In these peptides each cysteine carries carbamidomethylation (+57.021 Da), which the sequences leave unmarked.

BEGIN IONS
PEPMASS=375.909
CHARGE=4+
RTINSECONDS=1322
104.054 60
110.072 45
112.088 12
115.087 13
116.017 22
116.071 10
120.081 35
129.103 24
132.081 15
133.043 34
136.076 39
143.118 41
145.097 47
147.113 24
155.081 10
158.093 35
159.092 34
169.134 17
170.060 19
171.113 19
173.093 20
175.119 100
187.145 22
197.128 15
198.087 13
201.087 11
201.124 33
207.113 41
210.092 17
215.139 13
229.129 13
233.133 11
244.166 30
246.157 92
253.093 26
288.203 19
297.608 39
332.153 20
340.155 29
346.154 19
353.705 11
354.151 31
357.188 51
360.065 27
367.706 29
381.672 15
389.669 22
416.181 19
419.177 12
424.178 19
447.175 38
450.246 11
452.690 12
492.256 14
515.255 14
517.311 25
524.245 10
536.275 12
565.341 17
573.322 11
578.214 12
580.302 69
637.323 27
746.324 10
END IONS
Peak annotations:
mz,ion
175.119,y1 +R
246.157,y2 +A
253.093,b2 +DH
447.175,b4 +GH
578.214,b5 +M
346.154,b6^2+ +L
381.672,b7^2+ +A
158.093,y1-NH3
229.129,y2-NH3
357.188,y3-H2O
515.255,y5-CH4SO
746.324,y7-CH4SO
419.177,a4
104.054,M immonium
110.072,H immonium
112.088,R-NH3 immonium
133.043,C(cam) immonium
ID: DHGHMLACGM[Oxidation]EAR - likely, 65% / DHGHM[Oxidation]LACGMEAR - long shot, 35%
Protein: Pyruvate dehydrogenase E1 component subunit alpha (pdhA, A1B8W4)
Position in protein: 78-90
Taxon: Paracoccus denitrificans

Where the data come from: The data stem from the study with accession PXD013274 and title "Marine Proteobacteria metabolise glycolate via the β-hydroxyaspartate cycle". The sample under study is from Paracoccus denitrificans PD1222. The sample: strain: PD1222; material: cells; time: mid-exponential phase; extract: SDS lysate, tryptic peptides (SP3). Proteolysis was carried out with trypsin. MS instrument: Q Exactive.